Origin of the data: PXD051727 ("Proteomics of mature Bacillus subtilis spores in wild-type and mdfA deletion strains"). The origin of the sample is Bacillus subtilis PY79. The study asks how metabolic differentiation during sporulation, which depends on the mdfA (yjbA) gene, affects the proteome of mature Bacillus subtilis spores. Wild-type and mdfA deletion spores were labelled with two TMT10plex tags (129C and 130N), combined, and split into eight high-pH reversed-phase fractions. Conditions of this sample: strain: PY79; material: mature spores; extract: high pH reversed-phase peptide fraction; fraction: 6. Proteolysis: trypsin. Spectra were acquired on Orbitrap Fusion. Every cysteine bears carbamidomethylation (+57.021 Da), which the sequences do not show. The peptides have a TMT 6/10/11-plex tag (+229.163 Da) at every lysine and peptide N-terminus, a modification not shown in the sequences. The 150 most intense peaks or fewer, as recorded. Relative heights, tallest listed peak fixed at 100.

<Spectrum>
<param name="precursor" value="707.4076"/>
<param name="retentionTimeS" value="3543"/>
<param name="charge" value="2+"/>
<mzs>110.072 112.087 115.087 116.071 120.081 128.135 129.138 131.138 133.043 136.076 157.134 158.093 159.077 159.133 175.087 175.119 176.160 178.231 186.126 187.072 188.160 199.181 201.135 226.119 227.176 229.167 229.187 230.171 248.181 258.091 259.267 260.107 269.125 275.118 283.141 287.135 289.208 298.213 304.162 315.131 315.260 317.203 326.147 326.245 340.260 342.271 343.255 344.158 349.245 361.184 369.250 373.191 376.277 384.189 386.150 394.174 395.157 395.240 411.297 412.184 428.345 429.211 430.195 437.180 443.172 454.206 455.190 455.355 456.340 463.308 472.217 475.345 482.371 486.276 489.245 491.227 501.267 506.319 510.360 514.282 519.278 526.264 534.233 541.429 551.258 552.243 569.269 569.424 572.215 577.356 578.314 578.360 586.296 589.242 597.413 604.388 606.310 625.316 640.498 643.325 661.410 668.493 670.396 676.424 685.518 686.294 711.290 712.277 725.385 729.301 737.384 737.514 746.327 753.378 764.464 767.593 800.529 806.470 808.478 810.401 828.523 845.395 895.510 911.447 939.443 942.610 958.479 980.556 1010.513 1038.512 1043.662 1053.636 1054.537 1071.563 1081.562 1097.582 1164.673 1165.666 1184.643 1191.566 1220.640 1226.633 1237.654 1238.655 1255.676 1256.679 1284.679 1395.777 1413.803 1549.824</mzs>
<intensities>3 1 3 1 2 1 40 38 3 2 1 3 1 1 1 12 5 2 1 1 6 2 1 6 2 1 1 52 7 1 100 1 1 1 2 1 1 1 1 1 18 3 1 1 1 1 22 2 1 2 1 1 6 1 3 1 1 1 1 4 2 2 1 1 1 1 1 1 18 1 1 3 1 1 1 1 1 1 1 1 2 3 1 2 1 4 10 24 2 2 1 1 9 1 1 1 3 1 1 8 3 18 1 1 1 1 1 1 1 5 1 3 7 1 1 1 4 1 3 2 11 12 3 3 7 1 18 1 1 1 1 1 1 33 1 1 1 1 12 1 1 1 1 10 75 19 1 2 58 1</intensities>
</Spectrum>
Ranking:
- IILVCPQGER - firm
Modifications: only the fixed ones | Formula: C59[13C]4H109N16[15N]O17S | Monoisotopic mass: 1412.8013 Da | Bonds covered: 9 of 9 | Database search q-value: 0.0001 | Precursor neutral mass: 1412.801 Da
Explained peaks: y_1 at 175.119; y_2 at 304.162; y_3 at 361.184; y_4 at 489.245; y_5 at 586.296; y_6 at 746.327; y_7 at 845.395; y_8 at 958.479; y_9 at 1071.563; b_1 at 343.255; b_2 at 456.340; b_3 at 569.424; b_4 at 668.493; b_5 at 828.523; b_7 at 1053.636; y_1-17 at 158.093; y_2-17 at 287.135; y_3-17 at 344.158; y_4-17 at 472.217; y_5-17 at 569.269; y_6-17 at 729.301; y_9-17 at 1054.537; a_1 at 315.260; a_2 at 428.345; a_3 at 541.429; a_4 at 640.498; a_5 at 800.529; parent at 1413.803; int(PQG) at 283.141; int(QGE) at 315.131; int(ILV) at 326.245; int(LVC) at 373.191; int(CPQ) at 386.150; int(PQGE) at 412.184; int(CPQG) at 443.172; int(ILVC) at 486.276; imm. R-17 at 112.087; imm. C(cam) at 133.043; tag ion at 230.171; reporter at 128.135; reporter at 129.138; reporter at 131.138